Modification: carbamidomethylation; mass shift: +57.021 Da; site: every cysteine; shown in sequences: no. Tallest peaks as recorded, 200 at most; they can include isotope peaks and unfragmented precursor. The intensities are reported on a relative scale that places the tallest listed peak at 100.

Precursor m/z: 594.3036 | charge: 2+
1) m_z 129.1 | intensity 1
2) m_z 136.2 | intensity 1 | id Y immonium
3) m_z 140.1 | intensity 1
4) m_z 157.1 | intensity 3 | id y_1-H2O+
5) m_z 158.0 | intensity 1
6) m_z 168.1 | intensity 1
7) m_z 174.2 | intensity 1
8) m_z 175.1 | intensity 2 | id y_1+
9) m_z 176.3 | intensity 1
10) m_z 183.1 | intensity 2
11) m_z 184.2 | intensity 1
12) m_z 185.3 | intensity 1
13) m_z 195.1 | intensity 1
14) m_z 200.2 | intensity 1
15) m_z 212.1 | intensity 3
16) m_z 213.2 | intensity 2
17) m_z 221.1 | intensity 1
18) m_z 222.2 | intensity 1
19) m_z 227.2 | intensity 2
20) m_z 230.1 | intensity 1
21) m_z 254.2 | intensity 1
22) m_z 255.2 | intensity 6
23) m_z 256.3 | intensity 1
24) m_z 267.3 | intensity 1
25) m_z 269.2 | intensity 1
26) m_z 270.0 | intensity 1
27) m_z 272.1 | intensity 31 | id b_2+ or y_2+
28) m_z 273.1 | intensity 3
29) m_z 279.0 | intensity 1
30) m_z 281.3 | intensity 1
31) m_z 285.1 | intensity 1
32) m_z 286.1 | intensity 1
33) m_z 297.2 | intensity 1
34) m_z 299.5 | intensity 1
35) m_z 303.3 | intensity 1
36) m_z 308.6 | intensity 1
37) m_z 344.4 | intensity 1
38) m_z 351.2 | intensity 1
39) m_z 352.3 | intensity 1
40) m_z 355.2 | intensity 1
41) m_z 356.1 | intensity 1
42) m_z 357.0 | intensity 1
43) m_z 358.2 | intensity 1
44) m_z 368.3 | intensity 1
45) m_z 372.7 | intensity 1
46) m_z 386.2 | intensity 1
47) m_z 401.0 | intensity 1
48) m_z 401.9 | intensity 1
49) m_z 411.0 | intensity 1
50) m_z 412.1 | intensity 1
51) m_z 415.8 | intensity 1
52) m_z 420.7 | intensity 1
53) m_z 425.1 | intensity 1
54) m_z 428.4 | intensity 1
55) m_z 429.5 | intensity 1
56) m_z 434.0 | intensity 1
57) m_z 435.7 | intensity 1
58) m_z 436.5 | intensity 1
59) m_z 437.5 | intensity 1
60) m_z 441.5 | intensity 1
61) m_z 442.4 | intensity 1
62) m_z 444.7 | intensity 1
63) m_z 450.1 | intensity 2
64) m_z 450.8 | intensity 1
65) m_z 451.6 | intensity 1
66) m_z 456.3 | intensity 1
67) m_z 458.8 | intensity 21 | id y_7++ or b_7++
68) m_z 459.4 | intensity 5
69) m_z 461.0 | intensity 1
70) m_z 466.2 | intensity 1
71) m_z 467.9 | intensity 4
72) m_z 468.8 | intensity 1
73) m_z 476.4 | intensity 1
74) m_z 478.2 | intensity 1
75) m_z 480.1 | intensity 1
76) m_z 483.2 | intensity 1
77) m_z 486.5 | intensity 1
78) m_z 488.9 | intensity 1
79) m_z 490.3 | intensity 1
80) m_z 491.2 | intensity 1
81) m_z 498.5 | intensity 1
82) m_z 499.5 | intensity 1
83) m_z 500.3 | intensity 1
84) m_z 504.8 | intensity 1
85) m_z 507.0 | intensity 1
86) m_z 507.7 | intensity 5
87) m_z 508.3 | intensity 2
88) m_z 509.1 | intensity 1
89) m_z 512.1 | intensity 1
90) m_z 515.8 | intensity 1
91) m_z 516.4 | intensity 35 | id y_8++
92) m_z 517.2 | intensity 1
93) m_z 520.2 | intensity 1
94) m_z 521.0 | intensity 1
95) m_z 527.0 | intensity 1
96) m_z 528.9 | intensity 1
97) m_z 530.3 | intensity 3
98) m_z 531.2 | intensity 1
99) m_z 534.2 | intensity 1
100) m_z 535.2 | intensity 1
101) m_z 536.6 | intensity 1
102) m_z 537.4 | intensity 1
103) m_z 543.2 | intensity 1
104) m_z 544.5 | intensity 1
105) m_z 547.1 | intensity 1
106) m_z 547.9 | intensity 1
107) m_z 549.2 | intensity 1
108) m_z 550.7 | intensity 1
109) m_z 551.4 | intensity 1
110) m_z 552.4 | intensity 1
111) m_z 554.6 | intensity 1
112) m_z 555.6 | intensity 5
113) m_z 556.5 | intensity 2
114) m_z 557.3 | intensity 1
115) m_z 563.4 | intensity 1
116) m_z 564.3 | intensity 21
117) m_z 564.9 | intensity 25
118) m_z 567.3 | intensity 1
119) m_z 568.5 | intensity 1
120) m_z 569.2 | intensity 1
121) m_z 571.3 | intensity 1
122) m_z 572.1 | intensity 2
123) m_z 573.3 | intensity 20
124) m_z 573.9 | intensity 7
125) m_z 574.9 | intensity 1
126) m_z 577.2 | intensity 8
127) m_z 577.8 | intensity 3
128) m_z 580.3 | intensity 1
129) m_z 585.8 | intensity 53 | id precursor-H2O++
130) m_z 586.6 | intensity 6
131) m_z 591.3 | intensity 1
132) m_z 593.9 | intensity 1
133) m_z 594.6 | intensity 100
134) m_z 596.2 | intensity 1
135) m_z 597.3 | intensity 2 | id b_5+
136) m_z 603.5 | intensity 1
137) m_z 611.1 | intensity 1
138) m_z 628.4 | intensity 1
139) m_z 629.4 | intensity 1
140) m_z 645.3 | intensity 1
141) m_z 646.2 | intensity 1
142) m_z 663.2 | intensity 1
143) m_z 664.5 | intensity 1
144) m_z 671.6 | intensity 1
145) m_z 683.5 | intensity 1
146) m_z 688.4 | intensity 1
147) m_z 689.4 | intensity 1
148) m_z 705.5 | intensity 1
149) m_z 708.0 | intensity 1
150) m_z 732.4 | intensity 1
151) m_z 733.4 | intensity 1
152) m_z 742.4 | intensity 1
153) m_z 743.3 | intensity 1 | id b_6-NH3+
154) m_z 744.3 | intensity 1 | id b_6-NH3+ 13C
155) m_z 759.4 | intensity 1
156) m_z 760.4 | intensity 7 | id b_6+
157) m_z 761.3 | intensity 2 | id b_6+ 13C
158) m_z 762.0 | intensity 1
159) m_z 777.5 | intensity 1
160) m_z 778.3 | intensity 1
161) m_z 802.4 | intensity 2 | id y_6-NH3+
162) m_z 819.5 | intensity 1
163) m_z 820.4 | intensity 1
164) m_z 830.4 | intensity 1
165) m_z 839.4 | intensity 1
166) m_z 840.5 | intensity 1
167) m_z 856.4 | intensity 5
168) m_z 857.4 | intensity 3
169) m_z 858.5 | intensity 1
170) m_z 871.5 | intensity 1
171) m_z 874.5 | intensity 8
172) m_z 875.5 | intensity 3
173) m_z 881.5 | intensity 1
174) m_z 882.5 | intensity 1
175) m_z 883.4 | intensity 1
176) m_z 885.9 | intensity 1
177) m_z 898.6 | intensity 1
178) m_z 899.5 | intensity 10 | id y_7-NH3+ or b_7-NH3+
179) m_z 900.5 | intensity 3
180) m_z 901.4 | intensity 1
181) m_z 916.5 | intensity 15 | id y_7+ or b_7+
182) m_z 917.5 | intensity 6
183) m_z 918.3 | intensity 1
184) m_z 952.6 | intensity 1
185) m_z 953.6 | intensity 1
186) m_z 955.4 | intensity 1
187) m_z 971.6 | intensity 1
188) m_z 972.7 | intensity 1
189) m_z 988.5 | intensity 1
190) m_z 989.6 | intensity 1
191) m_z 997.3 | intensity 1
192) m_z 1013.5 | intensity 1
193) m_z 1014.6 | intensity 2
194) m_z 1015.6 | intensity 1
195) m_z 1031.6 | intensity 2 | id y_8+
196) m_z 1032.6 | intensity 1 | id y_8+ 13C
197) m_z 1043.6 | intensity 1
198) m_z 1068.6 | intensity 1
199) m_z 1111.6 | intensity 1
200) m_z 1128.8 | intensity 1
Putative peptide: RDPNNYRPR
How sure: 99%
PTMs: none | Chemical formula: C49H78N20O15 | Mass error: -2.4 ppm | Matched intensity: 36% | Bonds covered: 4 of 8 | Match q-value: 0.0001 | Source protein: ATP-binding cassette sub-family E member 1 (ABCE1, P61221) | Residues whose order the peaks leave open: D2-N5, R7-P8

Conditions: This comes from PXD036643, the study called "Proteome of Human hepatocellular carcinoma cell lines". The sample under study is from Homo sapiens. Sample conditions: run type: fraction series; strain: HCCLM3; material: cultured cells; health: hepatocellular carcinoma; medium: DMEM with 10% fetal bovine serum; extract: whole-cell lysate tryptic peptides, high-pH reversed-phase fractionated; fraction: 3. Enzyme: trypsin. Fragmentation: HCD; instrument: Q Exactive HF. Low-resolution MS/MS; allow 0.5 m/z on fragment masses.